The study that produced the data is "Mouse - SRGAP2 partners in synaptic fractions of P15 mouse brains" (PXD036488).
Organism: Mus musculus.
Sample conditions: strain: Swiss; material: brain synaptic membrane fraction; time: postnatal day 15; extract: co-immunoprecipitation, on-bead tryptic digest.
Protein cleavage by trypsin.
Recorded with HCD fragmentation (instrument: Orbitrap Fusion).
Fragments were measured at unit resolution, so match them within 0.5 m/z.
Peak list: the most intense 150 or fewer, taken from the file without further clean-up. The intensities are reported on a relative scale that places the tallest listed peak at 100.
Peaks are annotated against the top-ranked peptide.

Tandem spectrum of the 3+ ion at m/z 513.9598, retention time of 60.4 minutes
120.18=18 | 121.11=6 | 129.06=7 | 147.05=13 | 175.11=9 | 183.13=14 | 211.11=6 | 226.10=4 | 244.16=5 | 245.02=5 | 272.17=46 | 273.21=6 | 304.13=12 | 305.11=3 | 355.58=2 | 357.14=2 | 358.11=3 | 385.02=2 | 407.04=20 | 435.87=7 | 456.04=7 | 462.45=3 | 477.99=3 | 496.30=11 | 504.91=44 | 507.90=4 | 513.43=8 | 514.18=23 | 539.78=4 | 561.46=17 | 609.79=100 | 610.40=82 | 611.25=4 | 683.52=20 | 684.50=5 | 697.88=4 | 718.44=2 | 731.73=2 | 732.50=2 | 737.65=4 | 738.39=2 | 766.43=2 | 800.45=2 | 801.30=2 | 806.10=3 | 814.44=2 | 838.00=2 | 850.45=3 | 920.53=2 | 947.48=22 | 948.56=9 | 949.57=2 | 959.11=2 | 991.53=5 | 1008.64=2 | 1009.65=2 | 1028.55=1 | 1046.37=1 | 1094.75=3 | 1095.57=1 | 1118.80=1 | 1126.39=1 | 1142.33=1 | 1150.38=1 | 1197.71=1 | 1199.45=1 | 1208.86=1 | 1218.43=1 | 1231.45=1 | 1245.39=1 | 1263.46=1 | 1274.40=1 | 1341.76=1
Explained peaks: y(2) (272.17); y(8) (1008.64); y(8)^2+ (504.91); y(10)^2+ (609.79); y(10)^3+ (407.04); b(8)^2+ (435.87); y(6)-NH3 (766.43); y(8)-NH3 (991.53); b(3)-H2O (304.13); a(2) (147.05); y(1) or b(2) (175.11); y(4)-H2O or y(8)-NH3^2+ (496.30); y(9)^2+ or b(10)-H2O^2+ (561.46); y(11)^2+ or b(12)^2+ (683.52); Imm-F (120.18); y(8) M+1 (1009.65)
Ranking:
1) SSFPLPQLRLEPR	99%
Modifications: none; Chemical formula: C70H114N20O19; Calculated mass: 1538.8569 Da; Precursor error: +0.4 ppm; Explained intensity: 53%; Bond coverage: 4 of 12; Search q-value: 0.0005; Protein match: Protein PRRC2B (Prrc2b, Q7TPM1); Organism: Mus musculus; Precursor neutral mass: 1538.858 Da; Stretches of unproven order: S1-F3, P4-L5, P6-L8, R9-E11, P12-R13